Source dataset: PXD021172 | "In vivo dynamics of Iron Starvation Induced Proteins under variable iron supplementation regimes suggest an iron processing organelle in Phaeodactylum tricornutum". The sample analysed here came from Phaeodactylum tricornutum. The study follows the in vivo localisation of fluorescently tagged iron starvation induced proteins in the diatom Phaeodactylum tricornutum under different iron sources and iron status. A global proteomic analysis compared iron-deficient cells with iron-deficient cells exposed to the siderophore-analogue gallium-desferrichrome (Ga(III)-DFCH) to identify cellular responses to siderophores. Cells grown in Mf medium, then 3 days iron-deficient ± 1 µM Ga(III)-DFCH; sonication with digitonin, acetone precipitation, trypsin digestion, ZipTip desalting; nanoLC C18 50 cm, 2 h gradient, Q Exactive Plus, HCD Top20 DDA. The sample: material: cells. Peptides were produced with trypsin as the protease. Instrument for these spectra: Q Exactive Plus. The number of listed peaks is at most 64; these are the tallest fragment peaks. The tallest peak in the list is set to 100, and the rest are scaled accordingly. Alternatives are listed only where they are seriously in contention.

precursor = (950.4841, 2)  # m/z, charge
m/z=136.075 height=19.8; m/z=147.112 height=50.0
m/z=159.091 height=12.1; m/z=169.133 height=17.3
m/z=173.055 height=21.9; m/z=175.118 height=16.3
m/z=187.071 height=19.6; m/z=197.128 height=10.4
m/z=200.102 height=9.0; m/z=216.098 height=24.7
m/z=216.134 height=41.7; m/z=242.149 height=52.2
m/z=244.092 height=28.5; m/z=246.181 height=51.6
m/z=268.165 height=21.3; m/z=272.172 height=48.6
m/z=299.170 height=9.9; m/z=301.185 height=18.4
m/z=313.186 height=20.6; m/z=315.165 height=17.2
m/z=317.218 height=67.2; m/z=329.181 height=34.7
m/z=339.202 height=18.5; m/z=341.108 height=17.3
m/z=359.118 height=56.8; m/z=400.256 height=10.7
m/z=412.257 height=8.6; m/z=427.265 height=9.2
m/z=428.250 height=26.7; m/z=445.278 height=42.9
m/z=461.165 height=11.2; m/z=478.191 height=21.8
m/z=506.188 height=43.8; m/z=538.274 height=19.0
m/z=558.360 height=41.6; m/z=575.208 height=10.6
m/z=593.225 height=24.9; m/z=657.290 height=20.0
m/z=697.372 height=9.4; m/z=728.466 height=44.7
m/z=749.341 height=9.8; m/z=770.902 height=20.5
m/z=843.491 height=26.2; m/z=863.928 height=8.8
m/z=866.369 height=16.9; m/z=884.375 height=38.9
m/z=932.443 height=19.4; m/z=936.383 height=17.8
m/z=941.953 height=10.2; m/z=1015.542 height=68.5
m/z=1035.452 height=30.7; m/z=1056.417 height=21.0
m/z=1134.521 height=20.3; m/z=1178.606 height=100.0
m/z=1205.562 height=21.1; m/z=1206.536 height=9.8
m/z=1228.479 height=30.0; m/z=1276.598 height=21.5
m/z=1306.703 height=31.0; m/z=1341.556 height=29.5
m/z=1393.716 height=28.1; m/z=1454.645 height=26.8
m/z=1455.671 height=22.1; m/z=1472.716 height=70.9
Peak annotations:
ion	m/z
y1 +K	147.112
y9	936.383
y10 +V	1035.452
y11 +V	1134.521
y12 +A	1205.562
y13 +A	1276.598
y15 +PV	1472.716
b4	315.165
b5 +L	428.250
a5	400.256
Sequence: VSAGLPVAAVVNC(cam)ADNSGAK
P(correct): 0.90
Formula: C79H134N24O28S
Error: +0.9 ppm
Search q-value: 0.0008
Protein: 60S ribosomal protein L23 (rpl14, B7GDH3)
Protein's organism: Phaeodactylum tricornutum
Likely co-fragmented peptide: GDADFSKYGDDGILQAVK [z=2] - b2 173.055, b3 244.092, y2 246.181, y3 317.218, b4 359.118, y4 445.278, b5 506.188, y5 558.360, y7 728.466, y8 843.491, b8 884.375, y10 1015.542, y11 1178.606, b12 1228.479, y12 1306.703, b13 1341.556, b14 1454.645